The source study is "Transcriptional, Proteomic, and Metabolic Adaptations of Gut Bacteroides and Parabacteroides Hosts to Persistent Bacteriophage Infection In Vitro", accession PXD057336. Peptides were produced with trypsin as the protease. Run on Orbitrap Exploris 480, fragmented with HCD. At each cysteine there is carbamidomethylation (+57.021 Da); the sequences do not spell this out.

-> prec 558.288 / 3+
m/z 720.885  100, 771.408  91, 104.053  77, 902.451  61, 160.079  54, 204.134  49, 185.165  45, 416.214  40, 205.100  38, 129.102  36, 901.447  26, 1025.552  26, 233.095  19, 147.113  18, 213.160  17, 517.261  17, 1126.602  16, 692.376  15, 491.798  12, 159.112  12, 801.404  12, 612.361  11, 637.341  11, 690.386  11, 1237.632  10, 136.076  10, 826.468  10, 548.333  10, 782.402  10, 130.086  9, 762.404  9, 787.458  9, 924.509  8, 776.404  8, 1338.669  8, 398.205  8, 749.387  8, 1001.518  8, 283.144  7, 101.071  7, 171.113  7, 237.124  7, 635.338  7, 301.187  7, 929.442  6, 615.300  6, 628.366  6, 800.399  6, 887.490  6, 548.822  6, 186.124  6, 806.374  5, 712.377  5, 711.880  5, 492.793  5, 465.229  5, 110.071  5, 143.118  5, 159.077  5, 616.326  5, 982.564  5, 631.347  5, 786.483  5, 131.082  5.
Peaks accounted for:
101.071,imm(Q)
104.053,imm(M)
129.102,y1-H2O
130.086,y1-NH3
131.082,internal TG-CO
147.113,y1
159.077,internal TG
185.165,internal IV-CO
186.124,y2-H2O
204.134,y2
205.100,a2
213.160,internal IV
233.095,b2
398.205,y4-H2O
416.214,y4
517.261,y5
548.333,y10^2
612.361,y11^2
616.326,y6
692.376,y12^2
711.880,y13-H2O^2
712.377,y13-H2O^2 13C
720.885,y13^2
762.404,y14-H2O^2
771.408,y14^2
826.468,y8
982.564,y9
Suggested sequence: MTGCQIRPIVTPDGK
Assignment confidence: secure
Formula: C70H121N21O22S2 | Calculated monoisotopic mass: 1671.8436 Da | Cleavages seen: 12 of 14 | Neutral mass: 1671.842 Da | Order not fixed by the main ion series: P8-I9, P12-D13